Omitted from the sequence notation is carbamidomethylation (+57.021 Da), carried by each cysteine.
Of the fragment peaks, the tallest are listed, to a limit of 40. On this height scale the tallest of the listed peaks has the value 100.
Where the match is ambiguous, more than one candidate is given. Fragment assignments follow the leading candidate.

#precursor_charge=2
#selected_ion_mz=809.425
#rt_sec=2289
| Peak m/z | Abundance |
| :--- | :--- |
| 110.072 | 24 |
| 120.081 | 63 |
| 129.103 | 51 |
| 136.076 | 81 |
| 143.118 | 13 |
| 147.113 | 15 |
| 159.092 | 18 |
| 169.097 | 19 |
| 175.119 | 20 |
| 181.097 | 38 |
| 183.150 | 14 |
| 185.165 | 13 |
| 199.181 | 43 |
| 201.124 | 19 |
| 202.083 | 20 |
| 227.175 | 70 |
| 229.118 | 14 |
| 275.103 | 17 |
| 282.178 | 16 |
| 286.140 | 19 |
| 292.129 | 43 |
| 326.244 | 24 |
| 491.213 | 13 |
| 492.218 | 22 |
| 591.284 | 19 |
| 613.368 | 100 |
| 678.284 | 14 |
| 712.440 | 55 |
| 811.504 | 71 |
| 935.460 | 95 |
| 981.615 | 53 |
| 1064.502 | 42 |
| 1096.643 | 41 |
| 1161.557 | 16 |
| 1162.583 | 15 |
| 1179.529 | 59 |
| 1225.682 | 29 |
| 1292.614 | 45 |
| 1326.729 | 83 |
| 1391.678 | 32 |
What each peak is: {"imm Y": 136.08, "y1": 175.12, "int EV-CO": 201.12, "int EV": 229.12, "b2-NH3": 275.10, "int DGL": 286.14, "b2": 292.13, "y5": 613.37, "y6": 712.44, "y7": 811.50, "y9": 981.62, "y10": 1096.64, "y11": 1225.68, "y12": 1326.73}
Likeliest peptide: YQTEDGLVVPEVLR
Match confidence: 99%
PTMs: none
Elemental formula: C72H116N18O24
Calculated mass: 1616.8410 Da
Share of listed intensity explained: 44%
Cleavages seen: 8 of 13
From protein: Serine--tRNA ligase, cytoplasmic (SES1, P07284)
Position in protein: 419-432
Precursor neutral mass: 1616.835 Da
Specificity: one end was not made by the enzyme
Order not fixed by the main ion series: Y1-Q2, G6-L7, P10-L13

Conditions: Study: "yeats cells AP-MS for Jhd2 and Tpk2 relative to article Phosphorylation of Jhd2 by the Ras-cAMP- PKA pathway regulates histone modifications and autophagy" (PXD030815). Taxon: Saccharomyces cerevisiae. The sample: material: affinity-purified protein complexes from cell lysate; medium: YPD rich medium; time: grown to OD600 1.0; extract: anti-FLAG or IgG bead affinity purification, on-bead trypsin digest. Digestion: trypsin. The instrument in this experiment was Q Exactive HF; ions were fragmented by HCD.